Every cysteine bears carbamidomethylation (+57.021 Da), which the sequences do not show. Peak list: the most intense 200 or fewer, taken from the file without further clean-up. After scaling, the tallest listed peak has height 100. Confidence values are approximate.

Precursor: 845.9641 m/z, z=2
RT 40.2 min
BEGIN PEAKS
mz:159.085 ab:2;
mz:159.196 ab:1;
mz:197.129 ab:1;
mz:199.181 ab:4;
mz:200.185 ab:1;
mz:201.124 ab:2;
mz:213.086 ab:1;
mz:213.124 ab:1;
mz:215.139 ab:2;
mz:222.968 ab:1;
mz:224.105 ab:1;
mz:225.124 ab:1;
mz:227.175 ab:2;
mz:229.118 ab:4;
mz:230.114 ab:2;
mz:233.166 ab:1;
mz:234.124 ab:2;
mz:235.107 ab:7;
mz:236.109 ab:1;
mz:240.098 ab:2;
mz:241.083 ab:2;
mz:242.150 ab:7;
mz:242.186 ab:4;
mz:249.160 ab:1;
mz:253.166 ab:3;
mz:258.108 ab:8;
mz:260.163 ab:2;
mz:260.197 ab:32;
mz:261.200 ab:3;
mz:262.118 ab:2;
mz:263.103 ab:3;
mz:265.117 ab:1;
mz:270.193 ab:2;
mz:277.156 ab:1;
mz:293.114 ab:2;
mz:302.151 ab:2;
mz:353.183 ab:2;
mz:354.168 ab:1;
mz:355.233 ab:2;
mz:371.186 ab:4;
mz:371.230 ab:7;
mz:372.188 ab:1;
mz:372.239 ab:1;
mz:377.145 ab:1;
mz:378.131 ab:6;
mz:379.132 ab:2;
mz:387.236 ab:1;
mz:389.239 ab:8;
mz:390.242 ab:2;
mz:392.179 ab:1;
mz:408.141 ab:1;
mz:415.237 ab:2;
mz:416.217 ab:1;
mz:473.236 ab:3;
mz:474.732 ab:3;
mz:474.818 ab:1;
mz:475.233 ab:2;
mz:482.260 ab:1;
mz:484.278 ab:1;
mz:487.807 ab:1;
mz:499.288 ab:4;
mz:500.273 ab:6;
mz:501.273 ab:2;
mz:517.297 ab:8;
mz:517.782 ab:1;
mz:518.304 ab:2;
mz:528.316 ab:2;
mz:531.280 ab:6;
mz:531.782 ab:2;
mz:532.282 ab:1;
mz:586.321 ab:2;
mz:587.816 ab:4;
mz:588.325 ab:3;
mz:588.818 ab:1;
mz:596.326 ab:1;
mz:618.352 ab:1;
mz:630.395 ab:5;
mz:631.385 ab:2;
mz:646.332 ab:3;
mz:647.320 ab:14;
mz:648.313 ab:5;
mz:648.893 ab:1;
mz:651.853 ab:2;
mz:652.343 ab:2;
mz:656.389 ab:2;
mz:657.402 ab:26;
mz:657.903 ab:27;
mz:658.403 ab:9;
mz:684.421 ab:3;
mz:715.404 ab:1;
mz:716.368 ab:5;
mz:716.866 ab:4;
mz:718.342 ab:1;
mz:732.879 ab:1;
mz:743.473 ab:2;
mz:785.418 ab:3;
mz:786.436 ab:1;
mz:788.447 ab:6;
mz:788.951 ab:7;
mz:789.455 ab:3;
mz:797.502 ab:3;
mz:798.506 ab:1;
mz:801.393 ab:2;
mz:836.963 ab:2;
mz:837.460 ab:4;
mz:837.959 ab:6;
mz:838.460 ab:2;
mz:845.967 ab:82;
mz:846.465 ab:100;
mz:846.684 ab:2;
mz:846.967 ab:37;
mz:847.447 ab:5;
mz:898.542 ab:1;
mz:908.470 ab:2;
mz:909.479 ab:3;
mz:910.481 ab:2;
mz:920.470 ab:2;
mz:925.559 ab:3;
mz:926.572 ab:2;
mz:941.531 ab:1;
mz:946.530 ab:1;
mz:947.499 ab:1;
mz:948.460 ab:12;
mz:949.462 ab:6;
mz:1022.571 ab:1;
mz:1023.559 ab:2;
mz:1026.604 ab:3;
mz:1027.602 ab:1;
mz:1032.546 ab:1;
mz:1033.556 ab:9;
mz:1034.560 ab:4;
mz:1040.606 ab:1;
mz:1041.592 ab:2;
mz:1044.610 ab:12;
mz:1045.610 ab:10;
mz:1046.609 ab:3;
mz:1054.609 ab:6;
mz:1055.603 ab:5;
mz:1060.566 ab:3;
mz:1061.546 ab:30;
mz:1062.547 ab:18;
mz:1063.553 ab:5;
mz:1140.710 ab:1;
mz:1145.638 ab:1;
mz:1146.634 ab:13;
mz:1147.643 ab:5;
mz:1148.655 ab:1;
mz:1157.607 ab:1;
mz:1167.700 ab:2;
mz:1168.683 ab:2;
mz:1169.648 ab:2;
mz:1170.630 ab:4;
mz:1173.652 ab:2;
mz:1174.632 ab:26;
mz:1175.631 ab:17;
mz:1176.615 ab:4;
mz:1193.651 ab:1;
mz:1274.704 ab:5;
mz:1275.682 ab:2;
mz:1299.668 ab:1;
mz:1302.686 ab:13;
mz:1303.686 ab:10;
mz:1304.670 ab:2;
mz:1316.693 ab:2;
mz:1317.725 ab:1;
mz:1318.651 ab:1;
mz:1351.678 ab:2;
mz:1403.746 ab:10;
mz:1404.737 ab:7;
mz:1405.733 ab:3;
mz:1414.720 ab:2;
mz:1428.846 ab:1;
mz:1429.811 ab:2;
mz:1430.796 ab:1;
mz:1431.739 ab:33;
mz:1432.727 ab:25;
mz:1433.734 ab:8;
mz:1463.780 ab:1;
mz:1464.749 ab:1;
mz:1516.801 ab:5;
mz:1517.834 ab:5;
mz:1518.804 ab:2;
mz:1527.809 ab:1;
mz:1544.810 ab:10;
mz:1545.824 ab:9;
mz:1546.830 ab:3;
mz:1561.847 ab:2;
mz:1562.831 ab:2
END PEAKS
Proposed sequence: N[Deamidated]FDLRPGFIIQELK [firm]
PTMs: deamidation on N1; Formula: C79H123N19O22; Monoisotopic mass: 1689.9090 Da; Explained intensity: 74%
Fragment assignments: II-CO internal (199.181); II-CO internal iso1 (200.185); DL-CO internal (201.124); II internal (227.175); DL internal (229.118); QE-CO internal (230.114); a2+ (235.107); a2+ iso1 (236.109); QE-H2O internal (240.098); IQ internal (242.150); y2-H2O+ (242.186); QE internal (258.108); y2+ (260.197); y2+ iso1 (261.200); b2+ (263.103); LR internal (270.193); PGF internal (302.151); IIQ internal (355.233); y3-H2O+ (371.230); b3+ (378.131); b3+ iso1 (379.132); y3+ (389.239); y3+ iso1 (390.242); PGFI internal (415.237); b8++ (474.732); b8++ iso1 (475.233); IIQE internal (484.278); y4-H2O+ (499.288); y4-NH3+ (500.273); y4-NH3+ iso1 (501.273); y4+ (517.297); y4+ iso1 (518.304); PGFII internal (528.316); b9++ (531.280); b9++ iso1 (531.782); b9++ iso2 (532.282); b10++ (587.816); b5+ (647.320); y11-NH3++ (648.893); b11++ (651.853); y11++ (657.402); y11++ iso1 (657.903); y11++ iso2 (658.403); b12++ (716.368); b12++ iso1 (716.866); y6+ (743.473); y13++ (788.447); y13++ iso1 (788.951); y13++ iso2 (789.455); b7+ (801.393); p-H2O++ (836.963); p-NH3++ (837.460); p-NH3++ iso1 (837.959); p-NH3++ iso2 (838.460); p++ (845.967); p++ iso1 (846.465); p++ iso2 (846.967); a8+ (920.470); b8+ (948.460); b8+ iso1 (949.462); y9-H2O+ (1026.604); y9-H2O+ iso1 (1027.602); y9+ (1044.610); y9+ iso1 (1045.610); y9+ iso2 (1046.609); b9+ (1061.546); b9+ iso1 (1062.547); b9+ iso2 (1063.553); a10+ (1146.634); a10+ iso1 (1147.643); a10+ iso2 (1148.655); b10-NH3+ (1157.607); b10+ (1174.632); b10+ iso1 (1175.631); b11+ (1302.686); b11+ iso1 (1303.686); b12-NH3+ (1414.720); y12+ (1428.846); b12+ (1431.739); b13-NH3+ (1527.809); b13+ (1544.810); b13+ iso1 (1545.824); b13+ iso2 (1546.830)

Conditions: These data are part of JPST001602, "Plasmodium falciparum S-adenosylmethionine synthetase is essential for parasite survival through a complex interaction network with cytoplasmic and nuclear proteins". Experimental condition: organism: Plasmodium falciparum; strain: NF54; extract: streptavidin pull-down of biotinylated proteins; method: nanoLC-MS/MS Orbitrap Exploris 480 DDA positive mode. Enzyme used for proteolysis: trypsin. Precursors were fragmented using HCD.